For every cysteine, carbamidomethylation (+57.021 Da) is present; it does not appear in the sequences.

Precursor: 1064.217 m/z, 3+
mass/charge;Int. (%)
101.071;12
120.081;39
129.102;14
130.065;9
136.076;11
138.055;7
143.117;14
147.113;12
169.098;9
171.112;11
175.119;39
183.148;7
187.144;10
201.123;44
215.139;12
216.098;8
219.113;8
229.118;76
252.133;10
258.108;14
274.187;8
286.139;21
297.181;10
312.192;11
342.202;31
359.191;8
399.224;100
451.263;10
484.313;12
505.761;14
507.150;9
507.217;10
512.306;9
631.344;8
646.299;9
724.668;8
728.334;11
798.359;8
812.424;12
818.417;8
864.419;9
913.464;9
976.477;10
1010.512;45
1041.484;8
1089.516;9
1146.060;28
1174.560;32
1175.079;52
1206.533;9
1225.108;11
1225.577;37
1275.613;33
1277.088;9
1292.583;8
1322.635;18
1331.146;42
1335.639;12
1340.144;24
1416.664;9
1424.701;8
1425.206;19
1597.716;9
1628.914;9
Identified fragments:
175.12,y1 +R
451.26,y3 +YI
812.42,y6 +PTY
1335.64,y11
1597.72,y13 +FD
976.48,y16++ +LLQ
1146.06,y19++ +PLE
1174.56,y20++ +G
1225.11,y21++ +T
1275.61,y22++ +T
1424.70,y25++ +GIQ
229.12,b2 +DL
342.20,b3 +L
399.22,b4 +G
512.31,b5 +I
1331.15,y23-NH3++
201.12,a2
484.31,a5
143.12,internal LG-CO
171.11,internal LG
216.10,internal QS
101.07,immonium Q
120.08,immonium F
136.08,immonium Y
1425.21,y25++ M+1
Possible identities: {"DLLGIQTTGPLELLQFDHGQSNPTYYIR with an M+1 precursor": "80%", "DLLGIQ[Deamidated]TTGPLELLQFDHGQSNPTYYIR": "10%"}
A deamidated peptide is hard to tell from a heavier isotope of the unmodified one.
Protein: Acyl-CoA dehydrogenase family member 10 (ACAD10, Q6JQN1) | Residues: 276-303

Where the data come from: The sample comes from Homo sapiens. Digestion of the proteins employed trypsin. Fragmented using HCD.